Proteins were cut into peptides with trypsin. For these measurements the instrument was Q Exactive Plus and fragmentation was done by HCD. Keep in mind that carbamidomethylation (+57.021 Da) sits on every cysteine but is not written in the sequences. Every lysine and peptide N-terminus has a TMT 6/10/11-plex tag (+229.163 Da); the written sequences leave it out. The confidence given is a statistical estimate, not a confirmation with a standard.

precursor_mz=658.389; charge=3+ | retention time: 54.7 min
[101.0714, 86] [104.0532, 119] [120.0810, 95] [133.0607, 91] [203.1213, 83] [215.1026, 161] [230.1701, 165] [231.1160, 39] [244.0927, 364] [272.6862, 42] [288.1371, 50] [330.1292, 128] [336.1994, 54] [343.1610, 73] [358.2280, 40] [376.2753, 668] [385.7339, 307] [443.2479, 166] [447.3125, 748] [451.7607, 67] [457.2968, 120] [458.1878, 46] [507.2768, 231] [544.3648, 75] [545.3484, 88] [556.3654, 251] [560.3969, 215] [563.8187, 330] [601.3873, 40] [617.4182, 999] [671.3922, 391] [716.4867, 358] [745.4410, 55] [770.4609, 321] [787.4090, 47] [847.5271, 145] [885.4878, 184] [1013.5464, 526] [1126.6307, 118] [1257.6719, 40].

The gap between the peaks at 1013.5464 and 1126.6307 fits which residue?
Gap: 113.0843 | Match: leucine or isoleucine (L/I) | Residue mass: 113.0841

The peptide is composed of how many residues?
The peptide is 14 residues long.

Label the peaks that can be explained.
[(101.07, "immonium Q"), (104.05, "immonium M"), (203.12, "int(MV-CO)"), (215.10, "int(VD)"), (230.17, "whole tag"), (231.12, "int(MV)"), (244.09, "int(DQ)"), (288.14, "int(MVG)"), (330.13, "int(DVD)"), (343.16, "int(VDQ)"), (358.23, "b1"), (376.28, "y1"), (447.31, "y2"), (457.30, "b2"), (458.19, "int(DVDQ)"), (556.37, "b3"), (560.40, "y3"), (617.42, "y4"), (671.39, "b4"), (716.49, "y5"), (770.46, "b5"), (847.53, "y6"), (885.49, "b6"), (1013.55, "b7"), (1126.63, "b8"), (1257.67, "b9")]

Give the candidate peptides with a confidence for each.
QVVDVDQLMVGLAK
Est. probability: 0.99

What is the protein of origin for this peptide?
PEGA domain-containing protein (E8L03_03875, A0ABX6NKT9), residues 314 to 327; number of other genes with the same peptide: 1.

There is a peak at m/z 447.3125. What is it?
The annotation at m/z 447.3125 is y2, which stands for the last 2 residues (AK), charge 1+.

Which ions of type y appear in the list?
y1, y2, y3, y4, y5 and y6.

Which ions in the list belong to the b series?
b1, b2, b3, b4, b5, b6, b7, b8 and b9.